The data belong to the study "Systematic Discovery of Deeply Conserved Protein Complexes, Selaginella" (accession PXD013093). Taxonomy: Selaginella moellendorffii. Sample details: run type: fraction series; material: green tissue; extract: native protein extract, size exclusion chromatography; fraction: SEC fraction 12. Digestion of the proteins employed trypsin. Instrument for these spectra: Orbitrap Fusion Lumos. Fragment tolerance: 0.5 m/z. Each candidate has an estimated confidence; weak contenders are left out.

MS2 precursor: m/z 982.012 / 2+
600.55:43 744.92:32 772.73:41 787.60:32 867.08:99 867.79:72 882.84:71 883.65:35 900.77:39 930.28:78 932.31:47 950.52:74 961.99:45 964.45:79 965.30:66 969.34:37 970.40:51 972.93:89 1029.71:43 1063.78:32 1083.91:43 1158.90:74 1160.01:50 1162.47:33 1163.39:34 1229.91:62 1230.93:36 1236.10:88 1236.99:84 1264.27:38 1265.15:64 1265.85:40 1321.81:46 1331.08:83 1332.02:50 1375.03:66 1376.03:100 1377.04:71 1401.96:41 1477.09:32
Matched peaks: [(600.55, "y5"), (772.73, "y7"), (900.77, "y8"), (1029.71, "y9"), (1158.90, "y10"), (1229.91, "y11"), (1331.08, "y12"), (1401.96, "y13"), (1063.78, "b10"), (1477.09, "b14"), (787.60, "b8-H2O"), (972.93, "precursor-H2O++"), (1160.01, "y10 isotope"), (1230.93, "y11 isotope"), (1332.02, "y12 isotope")]
Proposed sequence: STLM(ox)LATAEEQTALQALR 0.99
Modifications: oxidation on M4
Elemental formula: C82H143N23O30S
Matched intensity: 33%
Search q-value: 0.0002
Residues the ladder does not order: S1-L5, T12-A13, Q15-R18